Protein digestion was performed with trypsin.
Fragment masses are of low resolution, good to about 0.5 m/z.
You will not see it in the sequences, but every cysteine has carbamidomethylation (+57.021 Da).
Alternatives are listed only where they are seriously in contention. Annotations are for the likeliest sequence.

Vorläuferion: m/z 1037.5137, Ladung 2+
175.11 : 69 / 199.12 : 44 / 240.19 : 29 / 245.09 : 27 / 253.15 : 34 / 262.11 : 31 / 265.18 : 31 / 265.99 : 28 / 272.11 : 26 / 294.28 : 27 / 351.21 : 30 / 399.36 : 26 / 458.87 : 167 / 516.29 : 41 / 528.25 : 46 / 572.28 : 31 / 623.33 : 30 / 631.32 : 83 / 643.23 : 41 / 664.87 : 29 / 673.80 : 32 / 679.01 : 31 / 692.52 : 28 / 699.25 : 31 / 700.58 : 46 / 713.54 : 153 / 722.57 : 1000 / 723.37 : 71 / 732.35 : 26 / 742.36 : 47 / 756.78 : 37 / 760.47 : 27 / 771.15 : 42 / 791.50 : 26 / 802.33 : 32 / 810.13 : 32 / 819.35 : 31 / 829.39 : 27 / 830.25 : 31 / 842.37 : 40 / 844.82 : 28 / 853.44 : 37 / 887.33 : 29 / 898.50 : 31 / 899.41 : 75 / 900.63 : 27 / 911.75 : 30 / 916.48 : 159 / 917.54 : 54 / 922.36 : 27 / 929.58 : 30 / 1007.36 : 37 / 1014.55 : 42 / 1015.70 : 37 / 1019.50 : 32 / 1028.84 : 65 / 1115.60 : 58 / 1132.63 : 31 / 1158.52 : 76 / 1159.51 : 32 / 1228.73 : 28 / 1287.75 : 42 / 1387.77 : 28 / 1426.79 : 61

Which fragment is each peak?
y1 +R	175.11
y5	572.28
y9	916.48
y9²⁺	458.87
y11 +TD	1132.63
y12²⁺ +I	623.33
y14²⁺ +PT	722.57
y16²⁺ +FD	853.44
b2 +[-17.0265]-QK	240.19
b5 +EFD	631.32
b7 +PT	829.39
b10 +ITD	1158.52
y8-NH3	842.37
y9-H2O	898.50
y9-NH3	899.41
y10-NH3	1014.55
y11-NH3	1115.60
y14-NH3	1426.79
y14-H2O²⁺	713.54
b3-H2O	351.21
y9 M+1	917.54
b10 M+1	1159.51

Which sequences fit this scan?
- [-17.0265]-QKEFDPTITDGSLSGPSRR 0.99

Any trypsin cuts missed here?
2 altogether: after K2 and R18.

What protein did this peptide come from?
Caldesmon 1 (Cald1, E9QA15), residues 118 to 136.

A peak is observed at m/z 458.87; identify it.
m/z 458.87 is y9²⁺: the last 9 residues (GSLSGPSRR), charge 2+.

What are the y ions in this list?
y1, y5, y9, y11, y12, y14 and y16.